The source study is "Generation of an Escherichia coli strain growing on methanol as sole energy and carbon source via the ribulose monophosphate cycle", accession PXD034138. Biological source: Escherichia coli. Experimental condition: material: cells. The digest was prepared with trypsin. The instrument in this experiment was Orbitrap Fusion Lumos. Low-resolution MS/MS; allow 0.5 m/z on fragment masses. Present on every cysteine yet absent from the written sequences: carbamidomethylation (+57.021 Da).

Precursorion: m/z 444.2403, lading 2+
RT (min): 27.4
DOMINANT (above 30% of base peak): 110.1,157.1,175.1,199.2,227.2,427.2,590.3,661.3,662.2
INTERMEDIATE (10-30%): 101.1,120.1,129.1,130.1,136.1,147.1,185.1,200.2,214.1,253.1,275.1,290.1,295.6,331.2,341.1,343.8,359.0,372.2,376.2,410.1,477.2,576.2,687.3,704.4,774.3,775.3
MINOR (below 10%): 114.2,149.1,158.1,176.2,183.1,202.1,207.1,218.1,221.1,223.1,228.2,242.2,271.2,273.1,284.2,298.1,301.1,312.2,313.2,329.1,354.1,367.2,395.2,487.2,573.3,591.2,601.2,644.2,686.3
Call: LLAYHDR (99%)
Chemical formula: C40H62N12O11
Calculated monoisotopic mass: 886.4661 Da
Error: -0.1 ppm
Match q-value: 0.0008
Observed mass: 886.466 Da
Order not shown by the fragments: none
Ions assigned: 110.1 = immonium H | 136.1 = immonium Y | 157.1 = y1-H2O | 175.1 = y1 | 199.2 = a2 | 227.2 = b2 | 273.1 = y2-NH3 | 290.1 = y2 | 298.1 = b3 | 331.2 = y5++ | 427.2 = y3 | 590.3 = y4 | 591.2 = y4 M+1 | 644.2 = y5-NH3 | 661.3 = y5 | 662.2 = y5 M+1 | 774.3 = y6 | 775.3 = y6 M+1